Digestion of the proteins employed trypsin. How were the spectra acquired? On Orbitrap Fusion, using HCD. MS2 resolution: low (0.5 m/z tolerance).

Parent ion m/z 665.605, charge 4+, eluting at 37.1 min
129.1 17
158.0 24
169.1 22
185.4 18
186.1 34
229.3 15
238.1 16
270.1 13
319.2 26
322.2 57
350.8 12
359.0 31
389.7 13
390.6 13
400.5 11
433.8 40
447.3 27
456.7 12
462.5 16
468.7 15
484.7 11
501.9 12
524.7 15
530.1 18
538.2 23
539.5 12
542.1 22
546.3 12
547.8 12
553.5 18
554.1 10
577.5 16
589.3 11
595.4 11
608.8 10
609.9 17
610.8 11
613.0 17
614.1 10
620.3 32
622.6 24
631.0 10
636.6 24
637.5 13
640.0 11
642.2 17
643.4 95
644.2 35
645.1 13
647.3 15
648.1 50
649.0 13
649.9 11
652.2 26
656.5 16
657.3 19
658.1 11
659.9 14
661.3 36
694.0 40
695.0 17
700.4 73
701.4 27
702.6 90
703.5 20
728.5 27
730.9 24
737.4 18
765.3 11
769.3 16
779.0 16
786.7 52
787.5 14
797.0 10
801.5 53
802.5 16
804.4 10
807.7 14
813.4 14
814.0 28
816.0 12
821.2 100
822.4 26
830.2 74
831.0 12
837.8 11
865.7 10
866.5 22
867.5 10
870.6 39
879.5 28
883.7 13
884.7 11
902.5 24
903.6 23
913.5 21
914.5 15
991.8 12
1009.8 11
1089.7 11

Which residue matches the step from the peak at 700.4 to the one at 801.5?
The spacing comes out at 101.1. That corresponds to threonine (T), residue mass 101.0.

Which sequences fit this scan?
1) NAPVRPKDLPNSNPASVTTGPVQGSR: confident, 99%

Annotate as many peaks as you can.
| m/z | ion |
|---|---|
| 169.1 | b2-NH3 |
| 186.1 | b2 |
| 319.2 | y3 |
| 322.2 | y6 2+ |
| 447.3 | y4 |
| 546.3 | y5 |
| 643.4 | y6 |
| 644.2 | y6 isotope |
| 661.3 | precursor-H2O 4+ |
| 700.4 | y7 |
| 701.4 | y7 isotope |
| 702.6 | b13 2+ |
| 786.7 | y16 2+ or b15 2+ |
| 801.5 | y8 |
| 802.5 | y8 isotope |
| 821.2 | b16-H2O 2+ |
| 830.2 | b16 2+ |
| 870.6 | b17-H2O 2+ |
| 879.5 | b17 2+ |
| 902.5 | y9 |

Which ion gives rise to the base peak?
m/z 821.2: b16-H2O 2+, the first 16 residues (NAPVRPKDLPNSNPAS), charge 2+ after loss of water.

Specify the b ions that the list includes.
b2, b13, b16 and b17.

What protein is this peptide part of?
Phosphomethylpyrimidine synthase (thiC, A0AAX3WLL3), residues 2 to 27.